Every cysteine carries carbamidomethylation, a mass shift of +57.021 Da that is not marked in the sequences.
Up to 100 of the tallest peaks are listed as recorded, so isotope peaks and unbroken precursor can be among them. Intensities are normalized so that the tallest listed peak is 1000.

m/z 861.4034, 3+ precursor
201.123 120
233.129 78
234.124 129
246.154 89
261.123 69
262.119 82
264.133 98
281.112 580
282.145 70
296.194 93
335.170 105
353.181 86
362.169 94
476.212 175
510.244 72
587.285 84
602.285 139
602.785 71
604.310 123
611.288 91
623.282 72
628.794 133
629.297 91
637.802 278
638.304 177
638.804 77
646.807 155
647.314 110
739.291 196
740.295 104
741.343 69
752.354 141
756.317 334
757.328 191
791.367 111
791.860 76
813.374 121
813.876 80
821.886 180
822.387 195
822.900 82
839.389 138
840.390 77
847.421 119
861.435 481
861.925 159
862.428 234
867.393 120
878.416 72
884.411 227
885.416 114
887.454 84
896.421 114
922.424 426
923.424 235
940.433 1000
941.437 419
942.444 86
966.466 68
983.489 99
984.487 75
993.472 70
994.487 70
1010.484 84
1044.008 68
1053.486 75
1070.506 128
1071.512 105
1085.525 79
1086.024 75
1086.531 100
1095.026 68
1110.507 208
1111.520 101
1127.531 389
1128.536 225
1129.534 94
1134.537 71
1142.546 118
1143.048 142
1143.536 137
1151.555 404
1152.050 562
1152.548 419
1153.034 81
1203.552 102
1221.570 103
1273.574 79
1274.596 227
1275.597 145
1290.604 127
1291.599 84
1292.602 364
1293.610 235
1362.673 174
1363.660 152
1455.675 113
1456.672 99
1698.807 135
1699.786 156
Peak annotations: b2 at 201.12; internal PY-CO at 233.13; internal NF-CO at 234.12; internal PY at 261.12; internal NF at 262.12; internal PPS-H2O at 264.13; y2 at 281.11; internal PPS at 282.15; b3-H2O at 296.19; internal PPSA at 353.18; internal PYT at 362.17; internal PYTN at 476.21; b10-H2O(2+) at 510.24; b12-H2O(2+) at 602.29; b12-H2O(2+) 13C at 602.79; b12(2+) at 611.29; internal PYTNF at 623.28; b13-H2O(2+) at 637.80; b13-H2O(2+) 13C at 638.30; b13-H2O(2+) 13C2 at 638.80; b13(2+) at 646.81; b13(2+) 13C at 647.31; y6-NH3 at 739.29; y6-NH3 13C at 740.30; b7 at 752.35; y6 at 756.32; b16-H2O(2+) at 791.37; y15-NH3(2+) at 813.37; y15-NH3(2+) 13C at 813.88; y15(2+) at 821.89; y15(2+) 13C at 822.39; b8 at 839.39; b8 13C at 840.39; y7-NH3 at 867.39; y7 at 884.41; y7 13C at 885.42; b9-H2O at 922.42; b9-H2O 13C at 923.42; b9 at 940.43; b9 13C at 941.44; b9 13C2 at 942.44; y8 at 983.49; y8 13C at 984.49; b20(2+) at 1044.01; y9-NH3 at 1053.49; y9 at 1070.51; y9 13C at 1071.51; b21-H2O(2+) at 1085.53; b21-H2O(2+) 13C at 1086.02; b21-H2O(2+) 13C2 at 1086.53; y10-NH3 at 1110.51; y10-NH3 13C at 1111.52; y10 at 1127.53; y10 13C at 1128.54; y10 13C2 at 1129.53; b11 at 1134.54; b22-H2O(2+) at 1142.55; b22-H2O(2+) 13C at 1143.05; b22(2+) at 1151.56; b22(2+) 13C at 1152.05; b22(2+) 13C2 at 1152.55; b12-H2O at 1203.55; b12 at 1221.57; y11-NH3 at 1273.57; b13-H2O at 1274.60; b13-H2O 13C at 1275.60; y11 at 1290.60; p(2+) at 1291.60; b13 at 1292.60; b13 13C at 1293.61; b14 at 1455.68; b14 13C at 1456.67; b17 at 1698.81
Candidate sequences:
  LSLEGDHSTPPSAYGSVKPYTNFD (prob. 99%)
Mass error: -3.4 ppm
Backbone bonds with an ion: 14 of 23
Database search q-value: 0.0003
Measured neutral mass: 2581.188 Da
Specificity: one end was not made by the enzyme

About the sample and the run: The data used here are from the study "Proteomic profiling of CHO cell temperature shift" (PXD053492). This sample is of Cricetulus griseus origin. Experimental condition: strain: CHO-K1 (monoclonal antibody producing); material: cells; medium: SFM-II; treatment: temperature shift to 31 °C. Digestion enzyme: trypsin. Data were collected with HCD fragmentation on Orbitrap Eclipse.